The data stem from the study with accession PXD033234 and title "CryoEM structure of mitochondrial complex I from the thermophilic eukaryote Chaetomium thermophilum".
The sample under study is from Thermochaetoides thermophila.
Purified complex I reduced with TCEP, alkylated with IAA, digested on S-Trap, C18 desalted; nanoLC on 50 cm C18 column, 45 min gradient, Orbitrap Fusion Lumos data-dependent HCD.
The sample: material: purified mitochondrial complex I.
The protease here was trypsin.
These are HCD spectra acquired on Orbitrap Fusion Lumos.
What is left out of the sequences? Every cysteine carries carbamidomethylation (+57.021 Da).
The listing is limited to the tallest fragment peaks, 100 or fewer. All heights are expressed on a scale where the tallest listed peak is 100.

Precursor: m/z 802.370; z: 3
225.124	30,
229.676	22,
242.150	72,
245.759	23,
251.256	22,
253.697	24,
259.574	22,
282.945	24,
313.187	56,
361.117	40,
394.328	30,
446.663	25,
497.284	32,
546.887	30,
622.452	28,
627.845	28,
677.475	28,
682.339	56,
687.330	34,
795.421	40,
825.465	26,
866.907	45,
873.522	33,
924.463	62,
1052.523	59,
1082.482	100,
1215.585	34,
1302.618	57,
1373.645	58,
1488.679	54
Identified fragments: 682.339 is y5+, 795.421 is y6+ +L, 924.463 is y7+ +E, 1052.523 is y8+ +Q, 1215.585 is y9+ +Y, 1302.618 is y10+ +S, 1373.645 is y11+ +A, 687.330 is y11++, 1488.679 is y12+ +D, 866.907 is y14++ +MI, 1082.482 is y18++, 242.150 is b2+ +LQ, 313.187 is b3+ +A, 225.124 is b2-NH3+, 361.117 is internal-AEC
Assignment: LQAECAMIDASYQELQNQHR (99%)
Calculated monoisotopic mass: 2404.0900 Da | Intensity explained: 67% | Bonds covered: 11 of 19 | Protein match: Putative calcium ion binding protein (CTHT_0015240, G0S1Y0) | Taxon: Chaetomium thermophilum | Neutral mass: 2404.088 Da